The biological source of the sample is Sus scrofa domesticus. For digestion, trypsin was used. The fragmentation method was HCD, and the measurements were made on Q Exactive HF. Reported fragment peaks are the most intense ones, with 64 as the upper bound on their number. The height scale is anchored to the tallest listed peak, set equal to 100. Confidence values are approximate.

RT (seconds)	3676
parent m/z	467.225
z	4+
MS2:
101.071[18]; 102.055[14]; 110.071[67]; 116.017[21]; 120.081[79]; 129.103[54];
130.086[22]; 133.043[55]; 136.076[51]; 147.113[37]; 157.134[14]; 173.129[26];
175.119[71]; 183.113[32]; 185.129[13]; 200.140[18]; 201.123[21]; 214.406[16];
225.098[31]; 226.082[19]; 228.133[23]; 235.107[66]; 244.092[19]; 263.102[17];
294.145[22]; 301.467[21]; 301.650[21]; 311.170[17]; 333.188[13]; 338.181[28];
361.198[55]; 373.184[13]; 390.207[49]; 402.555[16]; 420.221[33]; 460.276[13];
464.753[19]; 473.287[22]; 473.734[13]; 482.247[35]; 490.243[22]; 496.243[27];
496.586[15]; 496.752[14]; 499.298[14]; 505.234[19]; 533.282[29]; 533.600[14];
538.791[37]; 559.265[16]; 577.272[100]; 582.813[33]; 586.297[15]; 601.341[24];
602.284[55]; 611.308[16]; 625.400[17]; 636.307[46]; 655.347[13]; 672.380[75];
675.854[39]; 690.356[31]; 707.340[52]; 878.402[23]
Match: ADRDKYELLC[Carbamidomethyl]PDNTR
Probability: 99%
Monoisotopic mass: 1864.8738 Da; Explained intensity: 22%; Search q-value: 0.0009; Measured neutral mass: 1864.871 Da
Interpreted peaks: immonium E = 102.055 | immonium C(cam) = 133.043 | immonium Y = 136.076 | y1 = 175.119 | y5(2+) = 301.650 | y3-NH3 = 373.184 | y3 = 390.207 | b8(2+) = 496.243 | y4 = 505.234 | y9(2+) = 559.265 | b5 = 586.297 | y5 = 602.284 | b7 = 878.402